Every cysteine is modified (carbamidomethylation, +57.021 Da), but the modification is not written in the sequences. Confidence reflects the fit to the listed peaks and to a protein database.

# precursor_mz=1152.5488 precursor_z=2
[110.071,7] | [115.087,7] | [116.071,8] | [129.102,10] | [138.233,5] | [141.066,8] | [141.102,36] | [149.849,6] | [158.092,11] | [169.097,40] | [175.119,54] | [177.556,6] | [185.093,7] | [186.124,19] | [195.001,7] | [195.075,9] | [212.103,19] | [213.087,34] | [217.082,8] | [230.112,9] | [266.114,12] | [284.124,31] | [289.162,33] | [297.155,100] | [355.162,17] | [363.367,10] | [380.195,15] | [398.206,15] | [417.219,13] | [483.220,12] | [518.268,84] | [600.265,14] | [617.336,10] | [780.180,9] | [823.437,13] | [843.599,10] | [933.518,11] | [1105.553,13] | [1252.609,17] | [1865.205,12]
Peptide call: ADPAQTSDTLALNNQM[Oxidation]VTQNR
Confidence in the match: 90%
Mods: oxidation on M16
Elemental formula: C92H154N30O37S
Error: +0.8 ppm
Backbone bonds with an ion: 8 of 20
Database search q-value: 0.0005
Source protein: DNA repair protein RAD52 homolog (RAD52, P43351)
Residues: 349-369
Order taken from the database: A1-P3, T6-M16
Interpreted peaks:
158.092	y1-NH3
175.119	y1
266.114	b3-H2O
284.124	b3
289.162	y2
297.155	internal-PAQ
355.162	b4
398.206	internal-PAQT
417.219	y3
483.220	b5
518.268	y4
600.265	internal-PAQTSD
617.336	y5

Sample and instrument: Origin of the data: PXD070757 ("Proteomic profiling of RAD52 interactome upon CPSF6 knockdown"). The sample under study is from Homo sapiens. The sample: strain: HEK293T; material: cells; treatment: RAD52-FLAG bait; extract: anti-FLAG immunoprecipitation. The proteins had been digested by trypsin. Recorded with HCD fragmentation (instrument: Q Exactive).